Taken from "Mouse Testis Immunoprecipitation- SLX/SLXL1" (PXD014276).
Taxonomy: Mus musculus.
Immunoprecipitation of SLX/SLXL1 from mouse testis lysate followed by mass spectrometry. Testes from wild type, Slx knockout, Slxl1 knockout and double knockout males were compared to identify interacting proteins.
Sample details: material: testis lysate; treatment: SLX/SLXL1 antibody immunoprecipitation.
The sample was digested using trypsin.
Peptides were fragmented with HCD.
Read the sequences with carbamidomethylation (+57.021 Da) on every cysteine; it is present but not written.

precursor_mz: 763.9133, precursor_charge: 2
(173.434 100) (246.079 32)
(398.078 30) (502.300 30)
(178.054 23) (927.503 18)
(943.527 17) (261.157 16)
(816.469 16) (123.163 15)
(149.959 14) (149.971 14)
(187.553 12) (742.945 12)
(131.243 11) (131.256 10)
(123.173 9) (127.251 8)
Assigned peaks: y2 +NK at 261.157, y4 +QL at 502.300, y8 at 943.527
Call: LEQNVQEAIQLNK
P(correct): 0.90
Molecular formula: C65H111N19O23; Mass error: +1.3 ppm; Share of listed intensity explained: 16%; Cleavages seen: 3 of 12; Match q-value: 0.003; Taxon: Mus musculus; Observed mass: 1525.812 Da